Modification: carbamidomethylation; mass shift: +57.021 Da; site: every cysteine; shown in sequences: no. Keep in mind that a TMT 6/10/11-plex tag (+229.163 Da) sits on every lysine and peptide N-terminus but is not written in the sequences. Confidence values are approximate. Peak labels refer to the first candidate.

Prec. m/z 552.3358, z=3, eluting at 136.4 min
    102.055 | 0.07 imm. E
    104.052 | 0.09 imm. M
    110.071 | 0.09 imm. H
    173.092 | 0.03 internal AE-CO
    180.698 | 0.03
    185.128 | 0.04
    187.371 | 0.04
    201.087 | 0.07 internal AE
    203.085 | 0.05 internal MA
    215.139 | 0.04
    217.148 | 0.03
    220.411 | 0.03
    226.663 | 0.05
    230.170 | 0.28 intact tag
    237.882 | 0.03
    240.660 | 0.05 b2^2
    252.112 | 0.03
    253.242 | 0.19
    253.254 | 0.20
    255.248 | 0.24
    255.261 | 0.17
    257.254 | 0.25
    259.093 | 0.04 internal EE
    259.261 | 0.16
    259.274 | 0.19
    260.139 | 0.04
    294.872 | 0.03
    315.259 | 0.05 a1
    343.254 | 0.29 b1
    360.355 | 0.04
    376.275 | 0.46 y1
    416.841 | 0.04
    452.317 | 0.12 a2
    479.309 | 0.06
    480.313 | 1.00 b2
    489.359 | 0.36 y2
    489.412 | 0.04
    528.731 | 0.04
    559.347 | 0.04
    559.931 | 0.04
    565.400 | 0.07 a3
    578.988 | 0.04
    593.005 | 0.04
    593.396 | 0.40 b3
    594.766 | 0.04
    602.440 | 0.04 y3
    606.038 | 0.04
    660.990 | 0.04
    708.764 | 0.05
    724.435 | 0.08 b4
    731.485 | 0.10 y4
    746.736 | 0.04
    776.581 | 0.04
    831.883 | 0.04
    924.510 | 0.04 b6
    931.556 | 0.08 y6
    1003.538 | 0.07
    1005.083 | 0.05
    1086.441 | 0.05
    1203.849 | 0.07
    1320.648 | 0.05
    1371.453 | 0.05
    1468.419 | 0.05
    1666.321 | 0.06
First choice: LHLMAEELLK (prob. 0.99)
Modifications: only the fixed ones
Formula: C70[13C]8H133N15[15N]2O19S
Theoretical neutral mass: 1653.9893 Da
Mass error: -2.3 ppm
Matched intensity: 57%
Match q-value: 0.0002
Source protein: Spastic paraplegia 7 (MGAL_10B017210, A0A8B6HIH4)
Species: Mytilus galloprovincialis
Measured neutral mass: 1653.986 Da

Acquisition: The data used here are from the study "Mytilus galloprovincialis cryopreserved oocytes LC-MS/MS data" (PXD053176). The sample was obtained from Mytilus galloprovincialis. The study tests how two cryoprotectants, dimethyl sulfoxide and ethylene glycol, affect Mediterranean mussel oocytes, either alone with flash freezing or followed by monitored slow freezing, against seawater controls. Oocytes from four females were split into five treatments. The 20 samples were TMT-labelled and pooled, so each run holds a mix of conditions. Sample conditions: material: oocytes; multiplexed conditions: seawater control, DMSO 1.5 M, ethylene glycol 1.5 M, each cryoprotectant with flash freezing or monitored slow freezing; fraction: 6. Digestion protease: trypsin. These spectra were measured on LTQ Orbitrap Elite.